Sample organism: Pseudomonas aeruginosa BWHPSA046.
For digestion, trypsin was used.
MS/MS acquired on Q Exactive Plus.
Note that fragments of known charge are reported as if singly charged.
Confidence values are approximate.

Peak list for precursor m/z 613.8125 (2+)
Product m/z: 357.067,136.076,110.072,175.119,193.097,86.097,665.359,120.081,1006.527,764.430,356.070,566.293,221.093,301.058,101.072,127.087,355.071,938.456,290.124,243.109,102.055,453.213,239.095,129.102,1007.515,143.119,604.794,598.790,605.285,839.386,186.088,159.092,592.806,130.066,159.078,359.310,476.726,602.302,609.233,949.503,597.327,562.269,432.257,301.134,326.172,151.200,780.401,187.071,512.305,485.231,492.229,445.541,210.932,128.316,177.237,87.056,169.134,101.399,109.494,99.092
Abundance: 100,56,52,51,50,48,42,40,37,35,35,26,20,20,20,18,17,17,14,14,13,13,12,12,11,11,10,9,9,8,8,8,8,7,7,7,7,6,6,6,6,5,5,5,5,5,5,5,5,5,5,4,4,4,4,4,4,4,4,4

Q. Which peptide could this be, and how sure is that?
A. {"GYGGQVVLYDR": 0.99}

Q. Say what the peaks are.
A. 175.119 is y1, 453.213 is y3, 566.293 is y4, 665.359 is y5, 764.430 is y6, 949.503 is y8, 1006.527 is y9, 221.093 is b2, 562.269 is b6, 193.097 is a2, 243.109 is int GGQ, 86.097 is Imm-L/I, 101.072 is Imm-Q, 136.076 is Imm-Y

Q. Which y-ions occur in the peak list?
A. y1, y3, y4, y5, y6, y8 and y9.